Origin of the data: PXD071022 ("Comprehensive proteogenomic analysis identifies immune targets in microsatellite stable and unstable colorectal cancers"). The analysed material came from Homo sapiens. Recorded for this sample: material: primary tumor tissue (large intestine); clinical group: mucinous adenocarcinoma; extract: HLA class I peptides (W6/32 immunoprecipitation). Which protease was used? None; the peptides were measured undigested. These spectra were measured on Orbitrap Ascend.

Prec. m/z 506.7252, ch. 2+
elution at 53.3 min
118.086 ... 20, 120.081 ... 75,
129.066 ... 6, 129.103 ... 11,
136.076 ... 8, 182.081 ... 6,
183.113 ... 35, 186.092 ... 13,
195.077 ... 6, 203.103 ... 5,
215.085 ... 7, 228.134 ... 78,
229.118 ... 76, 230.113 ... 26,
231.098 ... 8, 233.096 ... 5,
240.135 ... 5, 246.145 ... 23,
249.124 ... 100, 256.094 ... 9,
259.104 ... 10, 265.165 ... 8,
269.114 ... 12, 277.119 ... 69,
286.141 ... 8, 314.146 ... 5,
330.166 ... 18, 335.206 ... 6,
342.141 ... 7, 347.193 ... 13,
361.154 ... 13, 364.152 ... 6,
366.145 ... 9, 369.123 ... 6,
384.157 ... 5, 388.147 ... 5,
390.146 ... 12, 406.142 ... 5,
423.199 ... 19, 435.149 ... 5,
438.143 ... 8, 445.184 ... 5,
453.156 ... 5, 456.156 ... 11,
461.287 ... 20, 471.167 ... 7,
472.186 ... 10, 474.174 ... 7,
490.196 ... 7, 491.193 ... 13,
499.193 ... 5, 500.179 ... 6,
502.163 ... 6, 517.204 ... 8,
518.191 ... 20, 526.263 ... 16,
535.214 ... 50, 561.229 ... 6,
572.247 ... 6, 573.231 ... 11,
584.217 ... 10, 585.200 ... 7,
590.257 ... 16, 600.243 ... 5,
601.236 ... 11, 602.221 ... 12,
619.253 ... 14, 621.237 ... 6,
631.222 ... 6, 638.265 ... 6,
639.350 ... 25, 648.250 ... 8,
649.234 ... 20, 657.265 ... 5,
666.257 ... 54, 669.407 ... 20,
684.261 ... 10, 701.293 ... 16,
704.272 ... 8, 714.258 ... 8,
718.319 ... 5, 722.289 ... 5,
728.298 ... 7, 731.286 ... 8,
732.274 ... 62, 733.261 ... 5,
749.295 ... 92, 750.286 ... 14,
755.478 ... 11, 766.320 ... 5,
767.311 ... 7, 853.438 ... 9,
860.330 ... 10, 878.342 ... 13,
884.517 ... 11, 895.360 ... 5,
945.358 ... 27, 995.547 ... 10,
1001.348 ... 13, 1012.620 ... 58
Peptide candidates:
1. FESGNMTQV (confidence 99%)
Mods: none; Monoisotopic mass: 1011.4331 Da; Bonds covered: 6 of 8; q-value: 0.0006; Species: Homo sapiens; Precursor neutral mass: 1011.436 Da; Residues whose order the peaks leave open: F1-E2, G4-N5
Peaks accounted for:
| m/z | ion |
|---|---|
| 118.086 | y1 |
| 120.081 | immonium F |
| 215.085 | int(MT-H2O) |
| 228.134 | y2-H2O |
| 229.118 | y2-NH3 |
| 230.113 | int(TQ) |
| 233.096 | int(MT) |
| 246.145 | y2 |
| 249.124 | a2 |
| 259.104 | b2-H2O |
| 277.119 | b2 |
| 330.166 | y3-NH3 |
| 347.193 | y3 |
| 361.154 | int(MTQ) |
| 364.152 | b3 |
| 388.147 | int(ESGN) |
| 390.146 | int(SGNM) |
| 517.204 | b5-H2O |
| 518.191 | b5-NH3 |
| 535.214 | b5 |
| 638.265 | a6 |
| 648.250 | b6-H2O |
| 649.234 | b6-NH3 |
| 666.257 | b6 |
| 718.319 | y7-H2O |
| 749.295 | b7-H2O |
| 767.311 | b7 |
| 878.342 | b8-NH3 |
| 895.360 | b8 |